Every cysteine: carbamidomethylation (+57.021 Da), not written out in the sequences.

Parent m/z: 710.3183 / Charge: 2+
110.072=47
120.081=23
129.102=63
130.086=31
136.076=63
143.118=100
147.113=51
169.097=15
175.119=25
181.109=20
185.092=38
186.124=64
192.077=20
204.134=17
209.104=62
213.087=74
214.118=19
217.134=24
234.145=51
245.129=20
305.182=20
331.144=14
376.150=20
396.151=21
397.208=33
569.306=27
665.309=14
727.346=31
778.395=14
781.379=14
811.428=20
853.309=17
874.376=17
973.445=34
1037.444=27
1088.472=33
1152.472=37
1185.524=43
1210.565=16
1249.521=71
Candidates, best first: {"GIPDYM[Oxidation]CGLYSK": 0.99}
Formula: C62H94N14O20S2
Calculated mass: 1418.6210 Da
Explained intensity: 53%
Backbone bonds with an ion: 8 of 11
Order taken from the database: G1-I2, C7-L9
Fragment matches: {"a2": 143.118, "y10": 1249.521, "Y immonium": 136.076, "y1-H2O": 129.102, "y2": 234.145, "y1": 147.113, "y10-CH4SO": 1185.524, "y9": 1152.472, "y8-CH4SO": 973.445, "y3": 397.208, "y9-CH4SO": 1088.472, "y6": 727.346, "y1-NH3": 130.086, "y8": 1037.444, "int. PDY": 376.150, "y7": 874.376, "int. CGL": 331.144}

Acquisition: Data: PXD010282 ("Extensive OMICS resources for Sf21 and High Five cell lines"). Species in the dataset: Spodoptera frugiperda and Trichoplusia ni. Sample details: strain: Sf21; material: cells; extract: tryptic peptides, high pH reversed-phase prefractionated; method: MaxQuant Andromeda peak list, HCD FTMS. The protease here was trypsin. Note that fragments of known charge are reported as if singly charged.